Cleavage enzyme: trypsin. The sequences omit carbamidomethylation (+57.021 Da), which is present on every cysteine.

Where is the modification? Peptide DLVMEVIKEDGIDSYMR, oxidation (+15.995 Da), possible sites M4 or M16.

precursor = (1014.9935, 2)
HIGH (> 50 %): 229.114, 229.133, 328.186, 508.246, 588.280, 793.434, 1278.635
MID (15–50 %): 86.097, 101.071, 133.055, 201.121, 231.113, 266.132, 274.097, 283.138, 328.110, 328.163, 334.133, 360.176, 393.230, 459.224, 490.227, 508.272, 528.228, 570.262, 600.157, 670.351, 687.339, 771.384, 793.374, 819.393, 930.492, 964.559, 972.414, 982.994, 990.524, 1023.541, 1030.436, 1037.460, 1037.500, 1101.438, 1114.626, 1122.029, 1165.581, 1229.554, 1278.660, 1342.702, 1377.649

The location is M16: DLVMEVIKEDGIDSYM(ox)R. M16 fits b4 at 459.224, b5 at 588.280 and b6 at 687.339; the alternative, M4, fails to.

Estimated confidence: 99%
Assigned peaks:
ion	m/z
b2	229.114
b3	328.186
b5	588.280
y11-CH4SO	1278.635
immonium L/I	86.097
a2	201.121
b4	459.224
b5-H2O	570.262
b6	687.339
y8	972.414
y9-CH4SO	1037.460
y9	1101.438
y10	1229.554
b12	1342.702